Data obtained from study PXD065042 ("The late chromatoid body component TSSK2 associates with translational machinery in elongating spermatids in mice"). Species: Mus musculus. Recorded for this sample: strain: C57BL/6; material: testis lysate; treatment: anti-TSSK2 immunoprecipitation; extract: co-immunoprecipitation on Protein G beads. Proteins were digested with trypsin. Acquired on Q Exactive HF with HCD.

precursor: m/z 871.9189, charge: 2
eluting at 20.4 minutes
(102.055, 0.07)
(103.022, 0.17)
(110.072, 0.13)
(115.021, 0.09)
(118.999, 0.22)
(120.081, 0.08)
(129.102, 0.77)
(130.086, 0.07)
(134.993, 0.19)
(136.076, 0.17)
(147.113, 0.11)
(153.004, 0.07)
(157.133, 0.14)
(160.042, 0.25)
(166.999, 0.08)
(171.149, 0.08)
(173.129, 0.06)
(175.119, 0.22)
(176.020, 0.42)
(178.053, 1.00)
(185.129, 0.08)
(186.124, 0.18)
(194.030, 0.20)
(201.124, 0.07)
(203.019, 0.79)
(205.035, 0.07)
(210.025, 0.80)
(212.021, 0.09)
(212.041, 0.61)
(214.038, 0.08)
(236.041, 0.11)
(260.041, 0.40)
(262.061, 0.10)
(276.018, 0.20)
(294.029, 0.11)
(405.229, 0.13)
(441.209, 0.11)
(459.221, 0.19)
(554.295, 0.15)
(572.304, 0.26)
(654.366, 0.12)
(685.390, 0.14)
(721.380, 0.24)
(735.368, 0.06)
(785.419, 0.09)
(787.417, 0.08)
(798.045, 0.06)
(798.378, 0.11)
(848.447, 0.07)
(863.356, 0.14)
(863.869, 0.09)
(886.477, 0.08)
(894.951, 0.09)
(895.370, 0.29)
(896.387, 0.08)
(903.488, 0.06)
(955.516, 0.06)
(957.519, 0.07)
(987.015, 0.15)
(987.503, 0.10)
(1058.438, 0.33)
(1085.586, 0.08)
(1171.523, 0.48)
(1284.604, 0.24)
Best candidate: TGDGKILYSQCGDVMR [0.90]
Formula: C72H119N21O25S2 | Calculated mass: 1741.8127 Da | Error: +6.0 ppm | Explained intensity: 23% | Backbone bonds with an ion: 7 of 15 | Residues whose order the peaks leave open: T1-D3, G4-K5, S9-D13, V14-M15
Marked peaks: Y immonium = 136.076 | y1 = 175.119 | y3 = 405.229 | b5-18 = 441.209 | b5 = 459.221 | b6-18 = 554.295 | b6 = 572.304 | b7 = 685.390 | y13(2+) = 735.368 | b8 = 848.447 | y8 = 895.370 | y9 = 1058.438 | y10 = 1171.523 | y11 = 1284.604